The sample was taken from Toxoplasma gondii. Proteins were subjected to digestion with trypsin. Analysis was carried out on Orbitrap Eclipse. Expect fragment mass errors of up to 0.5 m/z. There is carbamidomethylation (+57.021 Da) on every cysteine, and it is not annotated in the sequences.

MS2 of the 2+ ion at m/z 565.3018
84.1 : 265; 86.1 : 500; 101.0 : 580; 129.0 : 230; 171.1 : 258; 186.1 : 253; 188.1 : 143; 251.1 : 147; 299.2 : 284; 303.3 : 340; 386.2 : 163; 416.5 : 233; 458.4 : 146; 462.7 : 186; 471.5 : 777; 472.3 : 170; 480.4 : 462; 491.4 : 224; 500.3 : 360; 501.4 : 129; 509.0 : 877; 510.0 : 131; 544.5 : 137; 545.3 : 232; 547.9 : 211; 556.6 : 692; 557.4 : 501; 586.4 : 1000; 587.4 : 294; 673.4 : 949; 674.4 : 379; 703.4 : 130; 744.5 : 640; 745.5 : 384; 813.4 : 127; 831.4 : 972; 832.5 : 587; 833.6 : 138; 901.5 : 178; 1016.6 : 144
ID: LGQSASPADRK (99%)
Modified residues: none; Calculated monoisotopic mass: 1128.5887 Da; Precursor error: +0.3 ppm; Matched intensity: 60%; Cleavages seen: 7 of 10; Source protein: Calcium-dependent protein kinase 1 (CDPK2A, S8F5F3); Location: 91-101; Measured neutral mass: 1128.589 Da
Peak labels: [(171.1, "b2"), (299.2, "b3"), (303.3, "y2"), (386.2, "b4"), (416.5, "y8^2"), (480.4, "y9^2"), (509.0, "y10^2"), (556.6, "p-H2O^2"), (586.4, "y5"), (587.4, "y5 iso1"), (673.4, "y6"), (674.4, "y6 iso1"), (744.5, "y7"), (745.5, "y7 iso1"), (813.4, "y8-H2O"), (831.4, "y8"), (832.5, "y8 iso1"), (1016.6, "y10")]